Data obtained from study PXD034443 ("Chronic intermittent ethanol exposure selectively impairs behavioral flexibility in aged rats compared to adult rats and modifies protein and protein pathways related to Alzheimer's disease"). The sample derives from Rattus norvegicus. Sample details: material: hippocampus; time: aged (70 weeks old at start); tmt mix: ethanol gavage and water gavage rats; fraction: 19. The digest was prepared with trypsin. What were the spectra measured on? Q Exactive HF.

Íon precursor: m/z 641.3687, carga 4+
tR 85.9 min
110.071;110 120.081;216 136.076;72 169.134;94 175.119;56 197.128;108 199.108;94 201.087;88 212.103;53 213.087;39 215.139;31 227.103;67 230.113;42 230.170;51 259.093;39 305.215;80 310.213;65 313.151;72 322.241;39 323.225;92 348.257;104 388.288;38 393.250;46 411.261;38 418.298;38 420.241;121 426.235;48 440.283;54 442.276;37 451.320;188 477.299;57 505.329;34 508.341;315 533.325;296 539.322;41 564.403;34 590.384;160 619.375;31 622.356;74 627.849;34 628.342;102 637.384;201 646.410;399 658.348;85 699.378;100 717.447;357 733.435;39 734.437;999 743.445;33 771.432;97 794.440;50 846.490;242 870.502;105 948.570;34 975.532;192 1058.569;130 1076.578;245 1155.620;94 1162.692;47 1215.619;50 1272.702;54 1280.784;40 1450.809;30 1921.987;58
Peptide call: [TMTpro]-DIIAEETPVLTQTLPEGK[TMTpro]
How sure: almost certain
Modifications: a TMTpro tag on the N-terminus and a TMTpro tag on K18 | Error: +0.3 ppm | Intensity explained: 67% | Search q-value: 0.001 | From protein: A-kinase anchor protein 12 (Akap12, Q5QD51) | Taxon: Rattus norvegicus
What each peak is: 451.32 -> y1 | 508.34 -> y2 | 637.38 -> y3 | 734.44 -> y4 | 948.57 -> y6 | 420.24 -> b1 | 533.33 -> b2 | 646.41 -> b3 | 717.45 -> b4 | 846.49 -> b5 | 975.53 -> b6 | 1076.58 -> b7 | 1272.70 -> b9 | 619.38 -> y3-H2O | 1058.57 -> b7-H2O | 1155.62 -> b8-H2O | 505.33 -> a2 | 169.13 -> int PV-CO | 197.13 -> int PV | 199.11 -> int TP | 201.09 -> int AE | 212.10 -> int TQ-H2O | 215.14 -> int LT | 227.10 -> int PE | 230.11 -> int TQ | 259.09 -> int EE | 310.21 -> int PVL | 411.26 -> int TPVL | 539.32 -> int PVLTQ | 305.22 -> whole tag